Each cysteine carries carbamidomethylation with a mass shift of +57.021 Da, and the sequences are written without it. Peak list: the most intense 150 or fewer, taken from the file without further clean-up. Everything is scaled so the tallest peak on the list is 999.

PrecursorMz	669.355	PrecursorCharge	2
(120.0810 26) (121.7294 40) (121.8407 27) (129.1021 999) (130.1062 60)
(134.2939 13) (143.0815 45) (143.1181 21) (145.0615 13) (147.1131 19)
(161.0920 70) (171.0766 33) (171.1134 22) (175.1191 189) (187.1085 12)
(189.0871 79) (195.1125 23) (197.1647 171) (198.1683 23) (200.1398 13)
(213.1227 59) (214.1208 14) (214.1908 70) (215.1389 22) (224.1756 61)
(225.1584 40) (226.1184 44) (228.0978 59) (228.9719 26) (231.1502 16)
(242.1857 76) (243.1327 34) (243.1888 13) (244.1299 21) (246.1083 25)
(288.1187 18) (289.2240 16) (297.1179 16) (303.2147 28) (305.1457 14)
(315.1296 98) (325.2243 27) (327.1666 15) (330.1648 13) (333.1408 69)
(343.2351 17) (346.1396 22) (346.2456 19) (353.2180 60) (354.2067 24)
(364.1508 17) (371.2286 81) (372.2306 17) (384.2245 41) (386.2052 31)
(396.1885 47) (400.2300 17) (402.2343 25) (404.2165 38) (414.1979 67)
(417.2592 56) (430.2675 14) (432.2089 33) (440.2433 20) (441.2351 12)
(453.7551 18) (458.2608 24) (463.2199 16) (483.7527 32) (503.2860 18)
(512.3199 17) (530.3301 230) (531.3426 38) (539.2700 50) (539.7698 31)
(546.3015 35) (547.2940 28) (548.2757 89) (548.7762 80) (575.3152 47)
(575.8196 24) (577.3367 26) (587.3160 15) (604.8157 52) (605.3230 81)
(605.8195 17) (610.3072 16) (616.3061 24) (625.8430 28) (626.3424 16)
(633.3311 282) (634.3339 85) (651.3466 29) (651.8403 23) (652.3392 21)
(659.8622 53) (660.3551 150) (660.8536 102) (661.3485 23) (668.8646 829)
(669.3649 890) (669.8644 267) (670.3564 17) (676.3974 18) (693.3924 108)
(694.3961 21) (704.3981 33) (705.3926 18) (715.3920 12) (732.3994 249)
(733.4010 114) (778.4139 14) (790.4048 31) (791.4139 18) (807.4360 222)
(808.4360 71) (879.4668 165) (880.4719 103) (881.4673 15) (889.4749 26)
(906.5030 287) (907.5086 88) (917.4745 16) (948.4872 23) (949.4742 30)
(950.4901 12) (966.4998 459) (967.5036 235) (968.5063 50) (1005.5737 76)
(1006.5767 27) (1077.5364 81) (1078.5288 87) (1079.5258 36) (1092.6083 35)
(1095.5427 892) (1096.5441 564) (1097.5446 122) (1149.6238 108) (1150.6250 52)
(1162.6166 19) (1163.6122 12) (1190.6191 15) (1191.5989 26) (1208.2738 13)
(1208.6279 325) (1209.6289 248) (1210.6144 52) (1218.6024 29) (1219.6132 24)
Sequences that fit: {"STGSVVNYPSGK[Methyl]K": 0.90}
PTMs: methylation on K12 | Matched intensity: 29% | Bonds covered: 11 of 12 | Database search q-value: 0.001
Assignments: 129.1021 (y1-H2O); 130.1062 (y1-H2O isotope); 147.1131 (y1); 161.0920 (a2); 171.0766 (b2-H2O); 189.0871 (b2); 226.1184 (int GSV-H2O); 228.0978 (b3-H2O); 244.1299 (int GSV); 246.1083 (b3); 289.2240 (y2); 305.1457 (a4); 315.1296 (b4-H2O); 333.1408 (b4); 346.2456 (y3); 384.2245 (int PSGK[Methyl]); 404.2165 (y7++); 414.1979 (b5-H2O); 432.2089 (b5); 453.7551 (y8++); 503.2860 (y9++); 512.3199 (y5-H2O); 530.3301 (y5); 575.3152 (y11++); 575.8196 (y11++ isotope); 625.8430 (y12++); 626.3424 (y12++ isotope); 660.3551 (p-H2O++); 660.8536 (p-H2O++ isotope); 693.3924 (y6); 694.3961 (y6 isotope); 790.4048 (y7-NH3); 791.4139 (y7-NH3 isotope); 807.4360 (y7); 808.4360 (y7 isotope); 889.4749 (y8-NH3); 906.5030 (y8); 907.5086 (y8 isotope); 1005.5737 (y9); 1006.5767 (y9 isotope); 1092.6083 (y10); 1149.6238 (y11); 1150.6250 (y11 isotope); 1163.6122 (a12); 1191.5989 (b12)

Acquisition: The sample: organism: Metallosphaera javensis and Candidatus Micrarchaeota ARM-1; material: whole cells; treatment: co-culture with symbiont ARM-1. Proteins were subjected to digestion with trypsin. MS/MS on Orbitrap Exploris 480, fragmentation by HCD.